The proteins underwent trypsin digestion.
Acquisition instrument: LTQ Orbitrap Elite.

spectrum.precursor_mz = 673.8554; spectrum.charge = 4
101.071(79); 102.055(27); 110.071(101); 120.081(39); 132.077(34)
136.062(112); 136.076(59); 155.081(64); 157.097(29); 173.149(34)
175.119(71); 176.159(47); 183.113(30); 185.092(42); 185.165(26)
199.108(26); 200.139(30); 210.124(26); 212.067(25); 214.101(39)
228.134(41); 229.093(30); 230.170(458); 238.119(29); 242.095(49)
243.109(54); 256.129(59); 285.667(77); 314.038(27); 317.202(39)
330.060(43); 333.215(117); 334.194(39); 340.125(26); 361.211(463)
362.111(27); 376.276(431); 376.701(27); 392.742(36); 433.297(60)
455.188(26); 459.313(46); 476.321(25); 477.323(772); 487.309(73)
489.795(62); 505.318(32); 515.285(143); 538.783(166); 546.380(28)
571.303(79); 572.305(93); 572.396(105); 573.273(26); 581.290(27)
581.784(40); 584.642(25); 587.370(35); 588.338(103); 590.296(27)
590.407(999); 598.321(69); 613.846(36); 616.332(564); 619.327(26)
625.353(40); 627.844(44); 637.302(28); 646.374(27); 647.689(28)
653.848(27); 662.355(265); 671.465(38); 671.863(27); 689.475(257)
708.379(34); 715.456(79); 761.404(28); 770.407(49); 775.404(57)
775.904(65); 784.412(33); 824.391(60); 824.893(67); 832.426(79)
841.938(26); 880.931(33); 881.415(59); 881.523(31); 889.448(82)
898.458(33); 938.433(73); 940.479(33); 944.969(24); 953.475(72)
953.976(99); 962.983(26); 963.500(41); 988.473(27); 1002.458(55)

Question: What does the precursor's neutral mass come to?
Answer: First m/z − 1.00728, then × 4: 2691.392 Da.

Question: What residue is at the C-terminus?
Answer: Lysine [K].

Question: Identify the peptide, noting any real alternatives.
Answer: [TMT6plex]-MPGTPGTGGRLS[Phospho]PENNQVLTK[TMT6plex] (confident, 99%)

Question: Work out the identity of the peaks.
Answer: Q immonium at 101.071; E immonium at 102.055; internal PG at 155.081; internal TP at 199.108; internal QV-CO at 200.139; internal QV at 228.134; internal NN at 229.093; cleaved tag at 230.170; internal PGT-H2O at 238.119; internal NQ at 243.109; internal PGT at 256.129; a1 at 333.215; b1 at 361.211; y1 at 376.276; internal PENN at 455.188; y2-H2O at 459.313; y2 at 477.323; b3 at 515.285; b10(2+) at 571.303; y3-H2O at 572.396; a4 at 588.338; y3 at 590.407; b4-H2O at 598.321; b4 at 616.332; b11-NH3(2+) at 619.327; b11(2+) at 627.844; b12-H3PO4(2+) at 662.355; y4-H2O at 671.465; y4 at 689.475; b6 at 770.407; b14-H3PO4(2+) at 775.404; b14-H3PO4(2+) 13C at 775.904; b14(2+) at 824.391; b14(2+) 13C at 824.893; b15-H3PO4(2+) at 832.426; b15(2+) at 881.415; b16-H3PO4(2+) at 889.448; b16(2+) at 938.433; b17-H3PO4(2+) at 953.475; b17-H3PO4(2+) 13C at 953.976; b17(2+) at 1002.458

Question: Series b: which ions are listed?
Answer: b1, b3, b4, b6, b10, b11, b14, b15, b16 and b17.

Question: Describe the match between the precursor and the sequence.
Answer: Theory gives m/z 673.8528; the error is then +3.9 ppm.

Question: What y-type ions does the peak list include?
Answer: y1, y2, y3 and y4.

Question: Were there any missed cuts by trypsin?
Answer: Cleavage was missed after R10, for a total of 1.